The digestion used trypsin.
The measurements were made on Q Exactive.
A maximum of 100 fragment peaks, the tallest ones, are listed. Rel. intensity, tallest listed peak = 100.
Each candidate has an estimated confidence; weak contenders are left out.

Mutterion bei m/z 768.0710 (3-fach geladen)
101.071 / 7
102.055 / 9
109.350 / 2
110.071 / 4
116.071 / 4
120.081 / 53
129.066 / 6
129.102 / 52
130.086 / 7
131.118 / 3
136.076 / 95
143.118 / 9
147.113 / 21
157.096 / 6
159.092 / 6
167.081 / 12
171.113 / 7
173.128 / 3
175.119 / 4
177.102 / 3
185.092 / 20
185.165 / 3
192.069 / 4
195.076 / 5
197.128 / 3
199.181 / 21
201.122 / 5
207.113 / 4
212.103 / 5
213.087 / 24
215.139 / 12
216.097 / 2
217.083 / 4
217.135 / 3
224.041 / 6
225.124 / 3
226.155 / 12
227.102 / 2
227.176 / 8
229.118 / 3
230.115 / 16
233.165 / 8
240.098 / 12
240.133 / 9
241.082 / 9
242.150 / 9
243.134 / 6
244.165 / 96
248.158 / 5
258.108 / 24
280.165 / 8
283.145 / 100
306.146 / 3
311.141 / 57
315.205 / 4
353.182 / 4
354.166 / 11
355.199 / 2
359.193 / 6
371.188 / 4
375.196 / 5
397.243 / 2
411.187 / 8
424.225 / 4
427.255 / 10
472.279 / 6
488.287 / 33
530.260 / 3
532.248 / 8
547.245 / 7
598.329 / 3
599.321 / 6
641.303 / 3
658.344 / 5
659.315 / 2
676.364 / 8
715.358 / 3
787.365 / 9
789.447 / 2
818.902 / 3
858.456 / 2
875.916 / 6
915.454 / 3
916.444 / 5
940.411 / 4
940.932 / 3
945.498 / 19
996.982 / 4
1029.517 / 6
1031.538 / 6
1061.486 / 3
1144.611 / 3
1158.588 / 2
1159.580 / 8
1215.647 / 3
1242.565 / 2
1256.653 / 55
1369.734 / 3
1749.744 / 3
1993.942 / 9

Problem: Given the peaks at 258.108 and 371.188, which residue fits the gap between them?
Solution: The peaks are 113.080 apart, matching leucine or isoleucine (L/I) with residue mass 113.084.

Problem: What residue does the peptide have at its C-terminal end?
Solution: It is lysine (K).

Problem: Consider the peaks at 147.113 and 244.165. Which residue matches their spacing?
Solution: Measured gap 97.052 versus residue mass 97.053: a match to proline (P).

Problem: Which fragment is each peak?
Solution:
* 147.113 = y1 +K
* 244.165 = y2 +P
* 488.287 = y4 +PF
* 945.498 = y8
* 1256.653 = y11 +PDV
* 1369.734 = y12 +L
* 258.108 = b2 +QE
* 371.188 = b3 +L
* 129.102 = y1-H2O
* 130.086 = y1-NH3
* 226.155 = y2-H2O
* 599.321 = y5-NH3
* 676.364 = y12-H2O++
* 240.098 = b2-H2O
* 241.082 = b2-NH3
* 353.182 = b3-H2O
* 354.166 = b3-NH3
* 411.187 = b4-NH3
* 787.365 = b7-H2O
* 915.454 = b8-H2O
* 916.444 = b8-NH3
* 1029.517 = b9-NH3
* 101.071 = a1
* 230.115 = a2
* 306.146 = int. GFT
* 359.193 = int. TEK
* 472.279 = int. TEKL
* 102.055 = E immonium
* 120.081 = F immonium

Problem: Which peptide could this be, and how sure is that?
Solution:
1. QELGFTEKLPDVSELQPFPK	0.99

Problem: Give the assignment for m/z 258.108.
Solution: m/z 258.108 = b2; the first 2 residues (QE), charge 1+.

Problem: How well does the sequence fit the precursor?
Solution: Compared with the calculated m/z (768.0704), the error amounts to +0.8 ppm.

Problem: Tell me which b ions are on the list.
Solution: b2 and b3.